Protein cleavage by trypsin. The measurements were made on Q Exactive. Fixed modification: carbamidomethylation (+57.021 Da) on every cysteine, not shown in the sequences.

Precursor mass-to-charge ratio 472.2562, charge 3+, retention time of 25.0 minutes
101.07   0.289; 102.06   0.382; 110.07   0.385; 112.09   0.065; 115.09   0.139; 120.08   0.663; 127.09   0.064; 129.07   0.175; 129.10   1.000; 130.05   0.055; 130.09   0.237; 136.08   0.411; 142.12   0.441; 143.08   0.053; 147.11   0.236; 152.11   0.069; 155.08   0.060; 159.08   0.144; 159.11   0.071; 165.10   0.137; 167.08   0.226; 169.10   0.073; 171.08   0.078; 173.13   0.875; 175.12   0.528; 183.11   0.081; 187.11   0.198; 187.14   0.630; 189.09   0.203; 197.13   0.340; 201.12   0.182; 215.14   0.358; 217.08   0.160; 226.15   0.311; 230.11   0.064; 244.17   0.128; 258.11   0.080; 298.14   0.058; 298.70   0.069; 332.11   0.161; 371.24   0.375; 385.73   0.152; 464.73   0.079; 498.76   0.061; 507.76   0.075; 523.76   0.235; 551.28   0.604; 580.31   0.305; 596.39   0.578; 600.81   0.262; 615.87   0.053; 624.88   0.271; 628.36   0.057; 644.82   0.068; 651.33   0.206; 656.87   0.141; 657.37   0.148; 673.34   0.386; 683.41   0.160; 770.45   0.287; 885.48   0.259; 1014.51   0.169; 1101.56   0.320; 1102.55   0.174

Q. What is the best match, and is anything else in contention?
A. ITVSEDSSPKPVR
Assignment confidence: 0.99
Alternative assignments: none

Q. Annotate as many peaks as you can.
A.
175.12	y1
371.24	y3
596.39	y5
298.70	y5(2+)
683.41	y6
770.45	y7
385.73	y7(2+)
885.48	y8
1014.51	y9
507.76	y9(2+)
1101.56	y10
551.28	y10(2+)
600.81	y11(2+)
651.33	y12(2+)
215.14	b2
498.76	y9-H2O(2+)
197.13	b2-H2O
187.14	a2
332.11	SED internal
102.06	immonium E
112.09	immonium R-NH3